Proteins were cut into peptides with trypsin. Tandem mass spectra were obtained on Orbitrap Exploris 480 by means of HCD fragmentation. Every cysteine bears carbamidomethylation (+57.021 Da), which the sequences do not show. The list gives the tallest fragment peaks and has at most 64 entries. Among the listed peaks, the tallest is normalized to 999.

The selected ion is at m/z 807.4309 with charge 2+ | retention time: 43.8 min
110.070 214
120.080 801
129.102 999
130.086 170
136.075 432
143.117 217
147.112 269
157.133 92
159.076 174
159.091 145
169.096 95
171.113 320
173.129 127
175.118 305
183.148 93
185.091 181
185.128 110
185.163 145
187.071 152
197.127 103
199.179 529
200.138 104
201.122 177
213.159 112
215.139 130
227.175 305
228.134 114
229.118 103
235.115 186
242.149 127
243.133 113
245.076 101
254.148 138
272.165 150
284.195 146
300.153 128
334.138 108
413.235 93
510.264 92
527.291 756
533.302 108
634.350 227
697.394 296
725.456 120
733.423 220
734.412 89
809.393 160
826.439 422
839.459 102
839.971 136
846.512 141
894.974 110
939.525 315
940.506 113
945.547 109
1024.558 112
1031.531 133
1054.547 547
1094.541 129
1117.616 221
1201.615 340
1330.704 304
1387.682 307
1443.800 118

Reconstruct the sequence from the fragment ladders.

Precursor m/z = 807.4309, charge = 2+, neutral mass = 1612.847 Da.

y ladder, read from the C-terminal end, beginning with water plus a proton (19.018):
y1 175.118: +156.100 = R
y? 527.291: +352.173 = residues not identified by this step
y? 697.394: +170.103 = a gap, perhaps A + V, or G + L/I
y? 826.439: +129.045 = E
y? 939.525: +113.086 = L/I
y? 1054.547: +115.022 = maybe D
y? 1201.615: +147.068 = F
y? 1387.682: +186.067 = a gap, perhaps W, or A + D, or E + G
MH+ minus the last y ion: 226.17 = maybe L/I + L/I

b series, N-terminal end first, starting from the mass of a proton (1.007):
b2 227.175: +226.168 = maybe L/I + L/I
b3 284.195: +57.020 = G
b4 413.235: +129.040 = E

Sequence with mass gaps: [226.168]GEF[115.022]LE[170.103][352.173]R. L is written for L/I.

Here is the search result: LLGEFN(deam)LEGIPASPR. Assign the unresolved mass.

226.168 Da is LL, whose residues add up to 226.168.
115.022 Da is N(deam), whose residues add up to 115.027.
170.103 Da is GI, whose residues add up to 170.106.
352.173 Da is PASP, whose residues add up to 352.175.
The whole peptide comes to 1612.846 Da, against 1612.847 measured.

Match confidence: 0.98
Peak annotations: 120.080 [imm. F], 175.118 [y1], 199.179 [a2], 227.175 [b2], 284.195 [b3], 300.153 [LGE internal], 334.138 [GEF internal], 413.235 [b4], 510.264 [y5-NH3], 527.291 [y5], 697.394 [y7], 826.439 [y8], 939.525 [y9], 1054.547 [y10], 1201.615 [y11], 1387.682 [y13]